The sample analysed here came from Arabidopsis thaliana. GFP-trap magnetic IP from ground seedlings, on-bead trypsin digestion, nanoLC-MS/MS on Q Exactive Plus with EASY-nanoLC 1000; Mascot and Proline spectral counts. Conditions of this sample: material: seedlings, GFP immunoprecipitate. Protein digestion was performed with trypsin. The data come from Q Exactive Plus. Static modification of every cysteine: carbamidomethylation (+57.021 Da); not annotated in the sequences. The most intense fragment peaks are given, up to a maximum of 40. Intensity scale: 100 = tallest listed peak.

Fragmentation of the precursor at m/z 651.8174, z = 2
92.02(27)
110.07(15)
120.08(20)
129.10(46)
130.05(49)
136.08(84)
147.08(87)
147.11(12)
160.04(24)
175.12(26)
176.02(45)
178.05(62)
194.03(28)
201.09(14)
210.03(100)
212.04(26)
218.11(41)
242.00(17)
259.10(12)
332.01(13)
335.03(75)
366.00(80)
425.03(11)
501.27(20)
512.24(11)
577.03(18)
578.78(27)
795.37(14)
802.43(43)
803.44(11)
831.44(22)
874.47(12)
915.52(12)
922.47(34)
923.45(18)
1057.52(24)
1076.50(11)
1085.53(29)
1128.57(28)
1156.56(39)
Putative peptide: RPPLGPGSCYAQ (0.90)
Calculated monoisotopic mass: 1301.6187 Da
Matched intensity: 34%
Backbone bonds with an ion: 3 of 11
Taxon: Arabidopsis thaliana
Residues whose order the peaks leave open: R1-C9
Assignments:
  147.08 y1
  218.11 y2
  922.47 b9
  1085.53 b10
  1156.56 b11
  578.78 b11 2+
  130.05 y1-NH3
  201.09 y2-NH3
  1128.57 a11
  136.08 Y immonium